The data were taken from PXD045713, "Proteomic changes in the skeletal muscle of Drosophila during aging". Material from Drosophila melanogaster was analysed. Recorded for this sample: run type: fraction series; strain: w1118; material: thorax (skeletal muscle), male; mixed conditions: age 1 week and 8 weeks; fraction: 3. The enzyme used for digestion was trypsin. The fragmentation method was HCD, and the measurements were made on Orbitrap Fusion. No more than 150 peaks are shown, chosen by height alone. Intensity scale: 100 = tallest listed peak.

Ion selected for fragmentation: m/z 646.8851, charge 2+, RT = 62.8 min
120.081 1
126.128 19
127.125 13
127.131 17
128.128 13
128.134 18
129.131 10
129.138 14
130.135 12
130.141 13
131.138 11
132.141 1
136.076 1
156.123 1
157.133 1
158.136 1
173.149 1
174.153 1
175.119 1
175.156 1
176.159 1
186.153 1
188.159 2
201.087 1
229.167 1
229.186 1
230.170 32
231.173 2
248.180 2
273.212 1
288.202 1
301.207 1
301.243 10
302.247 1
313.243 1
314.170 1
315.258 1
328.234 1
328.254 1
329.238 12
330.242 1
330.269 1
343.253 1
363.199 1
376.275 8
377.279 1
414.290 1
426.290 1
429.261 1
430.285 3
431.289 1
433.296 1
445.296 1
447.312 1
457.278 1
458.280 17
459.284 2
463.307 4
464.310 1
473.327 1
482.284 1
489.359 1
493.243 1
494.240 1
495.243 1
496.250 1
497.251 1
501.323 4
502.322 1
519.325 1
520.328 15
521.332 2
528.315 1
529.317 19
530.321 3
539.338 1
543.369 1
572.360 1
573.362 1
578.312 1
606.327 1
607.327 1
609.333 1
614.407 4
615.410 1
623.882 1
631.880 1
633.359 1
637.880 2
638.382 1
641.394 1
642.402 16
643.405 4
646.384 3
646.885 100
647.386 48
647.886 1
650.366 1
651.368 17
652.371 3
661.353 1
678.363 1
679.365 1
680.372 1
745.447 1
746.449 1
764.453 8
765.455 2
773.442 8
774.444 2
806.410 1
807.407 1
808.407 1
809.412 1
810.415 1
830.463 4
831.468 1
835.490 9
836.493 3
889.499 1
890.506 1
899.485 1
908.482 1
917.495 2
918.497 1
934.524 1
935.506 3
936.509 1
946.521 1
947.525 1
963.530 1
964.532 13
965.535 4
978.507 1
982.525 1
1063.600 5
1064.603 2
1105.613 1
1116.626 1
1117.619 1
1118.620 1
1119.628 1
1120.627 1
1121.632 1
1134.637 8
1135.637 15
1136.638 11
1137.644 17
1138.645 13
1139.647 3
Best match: (+229.16)-VEAIMGSK(+229.16) (confident)
Modified residues: a TMT 6/10/11-plex tag on the N-terminus and a TMT 6/10/11-plex tag on K8
Chemical formula: C51[13C]8H103N11[15N]2O16S
Calculated monoisotopic mass: 1291.7576 Da
Backbone bonds with an ion: 7 of 7
Protein match: Protein hu-li tai shao (hts, Q02645)
Organism: Drosophila melanogaster
Observed mass: 1291.756 Da
Order not fixed by the main ion series: none
Assignments: reporter ion = 126.128, reporter ion = 127.125, reporter ion = 127.131, reporter ion = 128.128, reporter ion = 128.134, reporter ion = 129.131, reporter ion = 129.138, reporter ion = 130.135, reporter ion = 130.141, reporter ion = 131.138, reporter ion+i = 132.141, EA internal = 201.087, cleaved tag = 230.170, cleaved tag+i = 231.173, a1 = 301.243, a1+i = 302.247, EAI internal = 314.170, b1 = 329.238, b1+i = 330.242, y1 = 376.275, y1+i = 377.279, a2 = 430.285, a2+i = 431.289, y2-H2O = 445.296, b2 = 458.280, b2+i = 459.284, y2 = 463.307, y2+i = 464.310, a3 = 501.323, a3+i = 502.322, y3 = 520.328, y3+i = 521.332, b3 = 529.317, b3+i = 530.321, a4 = 614.407, a4+i = 615.410, y4-H2O = 633.359, precursor-H2O^2 = 637.880, precursor-H2O^2+i = 638.382, b4 = 642.402, b4+i = 643.405, precursor^2 = 646.885, precursor^2+i = 647.386, precursor^2+2i = 647.886, y4 = 651.368, y4+i = 652.371, a5 = 745.447, a5+i = 746.449, y5 = 764.453, y5+i = 765.455, b5 = 773.442, b5+i = 774.444, b6 = 830.463, b6+i = 831.468, y6 = 835.490, y6+i = 836.493, a7 = 889.499, a7+i = 890.506, b7-H2O = 899.485, b7 = 917.495, b7+i = 918.497, y7-H2O = 946.521, y7-H2O+i = 947.525, y7 = 964.532, y7+i = 965.535